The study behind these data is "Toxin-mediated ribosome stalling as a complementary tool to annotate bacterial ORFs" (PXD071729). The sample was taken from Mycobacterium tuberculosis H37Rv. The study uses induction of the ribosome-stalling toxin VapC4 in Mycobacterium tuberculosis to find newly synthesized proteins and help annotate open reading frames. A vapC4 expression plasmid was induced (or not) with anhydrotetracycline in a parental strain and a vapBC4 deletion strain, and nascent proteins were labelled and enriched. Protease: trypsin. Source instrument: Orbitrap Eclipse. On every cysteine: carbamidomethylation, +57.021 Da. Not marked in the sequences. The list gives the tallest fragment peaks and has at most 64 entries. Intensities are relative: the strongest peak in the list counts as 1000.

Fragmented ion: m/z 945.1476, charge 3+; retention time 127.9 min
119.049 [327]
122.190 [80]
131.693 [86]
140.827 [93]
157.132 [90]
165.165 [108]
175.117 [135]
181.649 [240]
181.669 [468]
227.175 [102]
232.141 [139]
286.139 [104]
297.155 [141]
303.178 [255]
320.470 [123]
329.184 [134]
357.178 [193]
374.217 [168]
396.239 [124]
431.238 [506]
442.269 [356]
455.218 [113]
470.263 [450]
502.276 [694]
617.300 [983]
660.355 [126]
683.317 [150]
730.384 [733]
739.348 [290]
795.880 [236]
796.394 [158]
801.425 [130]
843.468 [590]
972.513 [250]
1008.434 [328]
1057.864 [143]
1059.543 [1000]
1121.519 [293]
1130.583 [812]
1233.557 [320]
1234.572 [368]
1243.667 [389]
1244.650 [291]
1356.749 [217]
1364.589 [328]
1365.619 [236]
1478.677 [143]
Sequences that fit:
1) LADGLPAYGSCAGMILLASEILDAGAAGR [high]
Mods: only the fixed ones; Share of listed intensity explained: 66%; Precursor neutral mass: 2832.421 Da
Assigned peaks:
mz,ion
157.132,a2
175.117,y1
227.175,internal IL
232.141,y2
286.139,internal DGL
303.178,y3
329.184,a4
357.178,b4
374.217,y4
431.238,y5
442.269,a5
470.263,b5
502.276,y6
617.300,y7
730.384,y8
801.425,b8
843.468,y9
972.513,y10
1059.543,y11
1130.583,y12
1233.557,b13
1243.667,y13
1356.749,y14
1364.589,b14